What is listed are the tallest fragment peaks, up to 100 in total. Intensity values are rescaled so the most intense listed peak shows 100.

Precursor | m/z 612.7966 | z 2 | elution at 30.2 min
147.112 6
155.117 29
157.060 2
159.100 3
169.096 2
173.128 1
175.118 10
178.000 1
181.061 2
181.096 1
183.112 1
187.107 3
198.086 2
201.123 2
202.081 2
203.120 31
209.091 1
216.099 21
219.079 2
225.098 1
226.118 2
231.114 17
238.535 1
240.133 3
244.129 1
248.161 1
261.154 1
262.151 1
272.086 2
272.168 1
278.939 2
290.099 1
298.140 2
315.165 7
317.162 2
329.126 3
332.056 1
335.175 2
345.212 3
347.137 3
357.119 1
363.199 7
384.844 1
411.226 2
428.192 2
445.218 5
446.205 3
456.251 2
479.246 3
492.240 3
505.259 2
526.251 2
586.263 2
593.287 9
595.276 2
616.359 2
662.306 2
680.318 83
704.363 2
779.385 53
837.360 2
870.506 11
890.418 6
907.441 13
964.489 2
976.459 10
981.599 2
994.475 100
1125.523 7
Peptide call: VMSQVSTETSR (high)
Modified residues: none
Theoretical neutral mass: 1223.5816 Da
Mass error: -2.4 ppm
Bond coverage: 10 of 10
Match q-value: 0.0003
Neutral mass: 1223.579 Da
Residues the ladder does not order: none
Fragment assignments: 175.118 [y1] | 262.151 [y2] | 363.199 [y3] | 492.240 [y4] | 593.287 [y5] | 680.318 [y6] | 779.385 [y7] | 907.441 [y8] | 994.475 [y9] | 1125.523 [y10] | 231.114 [b2] | 446.205 [b4] | 662.306 [y6-H2O] | 890.418 [y8-NH3] | 445.218 [y8-H2O++] | 976.459 [y9-H2O] | 428.192 [b4-H2O] | 203.120 [a2] | 169.096 [int VS-H2O] | 187.107 [int VS] | 198.086 [int SQ-H2O] | 216.099 [int SQ] | 219.079 [int MS] | 315.165 [int SQV] | 329.126 [int MSQ-H2O] | 347.137 [int MSQ]

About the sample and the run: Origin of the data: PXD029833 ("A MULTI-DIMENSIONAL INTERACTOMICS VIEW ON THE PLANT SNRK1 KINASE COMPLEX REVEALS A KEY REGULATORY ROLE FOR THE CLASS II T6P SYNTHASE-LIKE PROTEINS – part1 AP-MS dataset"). Sample: Arabidopsis thaliana. Protease for the digest: trypsin.